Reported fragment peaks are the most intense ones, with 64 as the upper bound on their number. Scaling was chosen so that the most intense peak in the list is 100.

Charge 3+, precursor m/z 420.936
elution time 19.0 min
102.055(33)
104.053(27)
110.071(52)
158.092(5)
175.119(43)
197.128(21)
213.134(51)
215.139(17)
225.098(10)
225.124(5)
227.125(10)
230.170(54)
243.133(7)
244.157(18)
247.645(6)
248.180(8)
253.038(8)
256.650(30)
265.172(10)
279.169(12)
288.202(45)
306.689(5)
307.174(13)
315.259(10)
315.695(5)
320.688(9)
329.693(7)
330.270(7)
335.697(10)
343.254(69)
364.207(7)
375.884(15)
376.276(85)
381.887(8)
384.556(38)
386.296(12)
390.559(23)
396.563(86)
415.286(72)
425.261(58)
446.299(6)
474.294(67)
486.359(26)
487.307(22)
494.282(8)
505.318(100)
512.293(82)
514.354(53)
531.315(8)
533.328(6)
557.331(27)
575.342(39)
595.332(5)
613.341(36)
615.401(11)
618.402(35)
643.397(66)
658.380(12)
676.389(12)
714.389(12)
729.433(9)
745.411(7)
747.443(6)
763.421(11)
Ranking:
* K[+229.1629]GVEIEK[+229.1629] 0.85
PTMs: a TMT 6/10/11-plex tag on K1 and a TMT 6/10/11-plex tag on K7; Elemental formula: C51[13C]8H103N11[15N]2O16; Calculated mass: 1259.7855 Da; Explained intensity: 36%; Backbone bonds with an ion: 5 of 6; Protein match: Small ribosomal subunit protein uS3 (rpsC, A0A6P1ZF95); Protein positions: 79-85; Order not shown by the fragments: K1-G2
Marked peaks:
376.276 y1
505.318 y2
618.402 y3
747.443 y4
415.286 b2
514.354 b3
643.397 b4
487.307 y2-H2O
244.157 y2-H2O^2
729.433 y4-H2O
330.270 a1
486.359 a3
615.401 a4
102.055 imm(E)
230.170 whole tag

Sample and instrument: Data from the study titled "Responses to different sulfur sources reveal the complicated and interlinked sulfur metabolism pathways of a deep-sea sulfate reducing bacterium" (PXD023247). Species of origin: Oceanidesulfovibrio marinus. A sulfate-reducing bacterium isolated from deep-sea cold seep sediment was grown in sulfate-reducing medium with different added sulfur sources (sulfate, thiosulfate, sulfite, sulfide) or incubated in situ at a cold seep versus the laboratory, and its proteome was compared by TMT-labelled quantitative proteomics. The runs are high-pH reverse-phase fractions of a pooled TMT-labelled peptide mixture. Sample conditions: run type: fraction series; strain: CS1; material: cells. Proteins were subjected to digestion with trypsin. The spectra come from Q Exactive Plus, and fragmentation was by HCD.